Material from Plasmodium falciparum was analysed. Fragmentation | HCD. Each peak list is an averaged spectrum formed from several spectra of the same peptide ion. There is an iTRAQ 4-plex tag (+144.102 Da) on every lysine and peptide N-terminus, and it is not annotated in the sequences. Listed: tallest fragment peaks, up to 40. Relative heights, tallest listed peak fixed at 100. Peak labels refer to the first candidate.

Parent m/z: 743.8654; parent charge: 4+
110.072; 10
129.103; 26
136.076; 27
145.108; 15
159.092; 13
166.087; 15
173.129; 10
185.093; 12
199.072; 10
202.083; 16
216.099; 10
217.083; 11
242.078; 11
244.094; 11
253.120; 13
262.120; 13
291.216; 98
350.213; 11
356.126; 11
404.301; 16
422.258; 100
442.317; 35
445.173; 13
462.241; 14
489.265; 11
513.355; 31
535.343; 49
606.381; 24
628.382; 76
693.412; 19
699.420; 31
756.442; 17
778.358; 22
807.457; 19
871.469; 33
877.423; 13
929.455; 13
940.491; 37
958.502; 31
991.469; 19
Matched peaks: y1+ 291.216, y2+ 422.258, y3+ 535.343, y4+ 606.381, y5+ 693.412, y6+ 807.457, b3+ 442.317, b4+ 513.355, b5+ 628.382, b6+ 699.420, b7+ 756.442, b8+ 871.469, b9+ 958.502, b9-H2O+ 940.491, TD-H2O internal 199.072, SN internal 202.083, NT internal 216.099, TD internal 217.083, DAG internal 244.094, NF internal 262.120, whole tag 145.108
Potential peptides:
1. IALADAGDSIEDSNFNTDTANSAIMK | 99%
Intensity explained: 71%
Residues whose order the peaks leave open: I1-L3, I10-A20